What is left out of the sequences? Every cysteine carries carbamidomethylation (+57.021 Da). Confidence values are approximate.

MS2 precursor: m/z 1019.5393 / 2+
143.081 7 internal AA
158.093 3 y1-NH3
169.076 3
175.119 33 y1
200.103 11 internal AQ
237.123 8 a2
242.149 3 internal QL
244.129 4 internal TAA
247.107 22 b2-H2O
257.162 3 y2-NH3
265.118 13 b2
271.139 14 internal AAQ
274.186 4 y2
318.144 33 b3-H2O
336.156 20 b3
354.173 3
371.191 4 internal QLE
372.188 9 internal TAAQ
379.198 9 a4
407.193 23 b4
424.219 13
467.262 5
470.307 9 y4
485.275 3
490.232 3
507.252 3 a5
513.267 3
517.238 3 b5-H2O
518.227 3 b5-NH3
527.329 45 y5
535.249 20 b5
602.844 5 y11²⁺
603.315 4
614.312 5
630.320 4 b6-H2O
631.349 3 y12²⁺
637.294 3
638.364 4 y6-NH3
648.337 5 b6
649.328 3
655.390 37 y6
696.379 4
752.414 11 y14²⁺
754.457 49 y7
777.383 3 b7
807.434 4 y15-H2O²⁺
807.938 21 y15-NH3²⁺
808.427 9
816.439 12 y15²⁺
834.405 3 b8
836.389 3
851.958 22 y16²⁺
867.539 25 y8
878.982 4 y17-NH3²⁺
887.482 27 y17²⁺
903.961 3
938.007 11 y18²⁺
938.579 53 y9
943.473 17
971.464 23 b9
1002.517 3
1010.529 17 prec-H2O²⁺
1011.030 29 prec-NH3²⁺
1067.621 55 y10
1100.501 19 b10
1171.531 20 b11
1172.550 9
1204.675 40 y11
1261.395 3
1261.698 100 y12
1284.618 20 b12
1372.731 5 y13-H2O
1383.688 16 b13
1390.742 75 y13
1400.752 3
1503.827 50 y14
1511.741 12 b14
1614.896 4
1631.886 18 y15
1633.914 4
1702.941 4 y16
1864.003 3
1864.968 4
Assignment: YTAAQLEGHEAIVQGPVVR
Estimated confidence: very high, 99%
PTMs: none
Precursor mass error: -0.1 ppm
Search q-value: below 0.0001
Neutral mass: 2037.064 Da
Residues the ladder does not order: P16-V17

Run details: Source species: Myxococcus xanthus DK 1622. Recorded for this sample: strain: DK1622 derivative. Proteins were subjected to digestion with trypsin. Instrument of acquisition: Q Exactive.